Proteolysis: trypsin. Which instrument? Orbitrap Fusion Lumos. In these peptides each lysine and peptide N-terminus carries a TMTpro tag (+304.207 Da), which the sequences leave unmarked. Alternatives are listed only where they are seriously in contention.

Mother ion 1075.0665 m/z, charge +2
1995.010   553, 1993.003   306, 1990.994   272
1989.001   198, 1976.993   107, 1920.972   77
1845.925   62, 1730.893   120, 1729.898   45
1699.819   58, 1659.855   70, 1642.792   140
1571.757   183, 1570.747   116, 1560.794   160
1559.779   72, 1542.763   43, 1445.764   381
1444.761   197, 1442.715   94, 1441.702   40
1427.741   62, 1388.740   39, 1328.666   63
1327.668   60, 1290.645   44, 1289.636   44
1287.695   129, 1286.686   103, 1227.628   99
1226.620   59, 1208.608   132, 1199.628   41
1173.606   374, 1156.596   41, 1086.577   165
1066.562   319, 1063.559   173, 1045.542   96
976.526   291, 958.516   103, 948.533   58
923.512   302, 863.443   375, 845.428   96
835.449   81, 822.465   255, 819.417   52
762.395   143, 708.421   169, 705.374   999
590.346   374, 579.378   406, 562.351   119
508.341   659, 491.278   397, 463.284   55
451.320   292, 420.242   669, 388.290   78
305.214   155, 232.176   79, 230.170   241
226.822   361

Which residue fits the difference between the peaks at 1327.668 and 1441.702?
It works out to 114.034, which fits asparagine (N) (residue mass 114.043).

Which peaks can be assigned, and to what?
y1 +K 451.320, y2 +G 508.341, y3 +A 579.378, y4 +E 708.421, y5 +N 822.465, y6 +T 923.512, y7 +Y 1086.577, y8 +S 1173.606, y9 +I 1286.686, y11 +GT 1444.761, y12 +N(+0.98) 1559.779, y14 +AV 1729.898, b1 +D 420.242, b2 +A 491.278, b3 +V 590.346, b4 +N(+0.98) 705.374, b5 +G 762.395, b6 +T 863.443, b7 +I 976.526, b8 +S 1063.559, b9 +Y 1226.620, b10 +T 1327.668, b11 +N 1441.702, b12 +E 1570.747, y11-17 1427.741, y12-17 1542.763, b6-18 845.428, b7-18 958.516, b8-18 1045.542, b9-18 1208.608, a2 463.284, a3 562.351, a6 835.449, a7 948.533, p-17(2+) 1066.562, cleaved tag 305.214, y9+i 1287.695, b10+i 1328.666, b12+i 1571.757

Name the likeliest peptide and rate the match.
{"DAVN(+0.98)GTISYTNEAGK": 0.99}

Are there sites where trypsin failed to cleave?
It has none.

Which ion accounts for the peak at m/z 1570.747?
m/z: 1570.747 | Ion: b12 | Description: the first 12 residues (DAVNGTISYTNE), charge 1+

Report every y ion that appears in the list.
y1, y2, y3, y4, y5, y6, y7, y8, y9, y11, y12 and y14.